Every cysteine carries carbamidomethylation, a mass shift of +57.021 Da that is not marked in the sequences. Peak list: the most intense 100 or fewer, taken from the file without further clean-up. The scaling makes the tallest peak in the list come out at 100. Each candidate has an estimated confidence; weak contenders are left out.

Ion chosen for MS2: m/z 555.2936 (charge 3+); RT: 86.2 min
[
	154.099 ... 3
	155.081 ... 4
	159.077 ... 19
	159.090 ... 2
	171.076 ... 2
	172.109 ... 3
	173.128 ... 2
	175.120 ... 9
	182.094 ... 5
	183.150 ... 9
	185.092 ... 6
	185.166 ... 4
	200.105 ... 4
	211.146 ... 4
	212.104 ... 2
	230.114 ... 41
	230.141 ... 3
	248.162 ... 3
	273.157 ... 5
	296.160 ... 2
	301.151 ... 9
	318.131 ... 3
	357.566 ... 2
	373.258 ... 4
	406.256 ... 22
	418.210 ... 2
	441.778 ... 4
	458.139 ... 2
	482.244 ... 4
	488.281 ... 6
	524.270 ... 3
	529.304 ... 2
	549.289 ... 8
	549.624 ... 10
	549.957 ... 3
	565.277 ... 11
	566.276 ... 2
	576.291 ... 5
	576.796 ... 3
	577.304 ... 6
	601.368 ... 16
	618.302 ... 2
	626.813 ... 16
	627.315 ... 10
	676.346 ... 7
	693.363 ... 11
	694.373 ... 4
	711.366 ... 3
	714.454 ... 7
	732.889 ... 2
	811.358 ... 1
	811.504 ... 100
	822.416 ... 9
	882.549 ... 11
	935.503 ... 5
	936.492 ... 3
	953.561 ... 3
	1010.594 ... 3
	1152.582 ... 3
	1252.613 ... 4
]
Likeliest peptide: QALVTSELEKFQDR
Estimated confidence: confident
Precursor error: +0.8 ppm; Backbone bonds with an ion: 10 of 13; Peptide ends: one end was not made by the enzyme; Stretches of unproven order: Q1-A2, S6-E7, Q12-D13
Ions assigned: 172.109 (a2), 175.120 (y1), 182.094 (b2-H2O), 200.105 (b2), 296.160 (b3-NH3), 318.131 (internal TSE), 418.210 (y3), 524.270 (y8-NH3++), 549.289 (precursor-H2O+++), 549.624 (precursor-NH3+++), 549.957 (precursor-NH3+++ isotope), 565.277 (y4), 566.276 (y4 isotope), 576.291 (y9++), 576.796 (y9++ isotope), 618.302 (y10-NH3++), 626.813 (y10++), 627.315 (y10++ isotope), 676.346 (y11++), 693.363 (y5), 694.373 (y5 isotope), 711.366 (b7-H2O), 732.889 (y12++), 822.416 (y6), 935.503 (y7), 1252.613 (y10)

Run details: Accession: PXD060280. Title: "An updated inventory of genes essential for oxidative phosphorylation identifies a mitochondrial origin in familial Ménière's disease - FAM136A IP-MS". Source species: Homo sapiens. Proteolysis: trypsin. Data were collected with HCD fragmentation on Orbitrap Exploris 480.